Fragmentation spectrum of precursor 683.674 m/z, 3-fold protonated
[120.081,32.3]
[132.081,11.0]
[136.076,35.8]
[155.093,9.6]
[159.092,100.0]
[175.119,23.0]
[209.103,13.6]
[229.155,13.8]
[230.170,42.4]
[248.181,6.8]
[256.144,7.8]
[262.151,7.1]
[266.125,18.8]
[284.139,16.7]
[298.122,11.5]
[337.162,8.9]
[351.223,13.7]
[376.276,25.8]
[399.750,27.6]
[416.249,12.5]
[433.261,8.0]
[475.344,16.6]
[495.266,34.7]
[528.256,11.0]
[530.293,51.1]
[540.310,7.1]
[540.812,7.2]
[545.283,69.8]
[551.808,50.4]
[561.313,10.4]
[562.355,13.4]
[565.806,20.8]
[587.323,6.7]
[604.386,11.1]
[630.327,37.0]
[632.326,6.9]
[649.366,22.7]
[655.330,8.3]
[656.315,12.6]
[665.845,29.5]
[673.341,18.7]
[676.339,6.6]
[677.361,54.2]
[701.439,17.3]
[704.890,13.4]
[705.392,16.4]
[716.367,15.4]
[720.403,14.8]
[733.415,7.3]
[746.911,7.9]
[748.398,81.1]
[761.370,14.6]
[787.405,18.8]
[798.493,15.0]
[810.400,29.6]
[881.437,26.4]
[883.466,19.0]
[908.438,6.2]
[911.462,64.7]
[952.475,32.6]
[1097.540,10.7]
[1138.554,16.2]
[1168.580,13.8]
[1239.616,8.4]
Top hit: [TMT6plex]-WNFAYWAAHQPWSR
Match confidence: 99%
Modifications: a TMT 6/10/11-plex tag on the N-terminus
Elemental formula: C97[13C]4H130N25[15N]O21
Organism: Homo sapiens
Stretches of unproven order: P11-W12
Peak annotations: y1 (175.119), y2 (262.151), y4 (545.283), y5 (673.341), y6 (810.400), y7 (881.437), y8 (952.475), y9 (1138.554), b1 (416.249), b2 (530.293), b3 (677.361), b4 (748.398), b5 (911.462), b6 (1097.540), b7 (1168.580), b8 (1239.616), y4-NH3 (528.256), y5-H2O (655.330), y5-NH3 (656.315), a3 (649.366), a4 (720.403), a5 (883.466), AH internal (209.103), PW-CO internal (256.144), HQ internal (266.125), PW internal (284.139), AHQ internal (337.162), imm F (120.081), imm Y (136.076), imm W (159.092), whole tag (230.170)

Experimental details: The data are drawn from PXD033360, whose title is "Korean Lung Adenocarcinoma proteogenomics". Species sampled: Homo sapiens. The protein sample was treated with trypsin for digestion. Instrument: Q Exactive (fragmentation by HCD).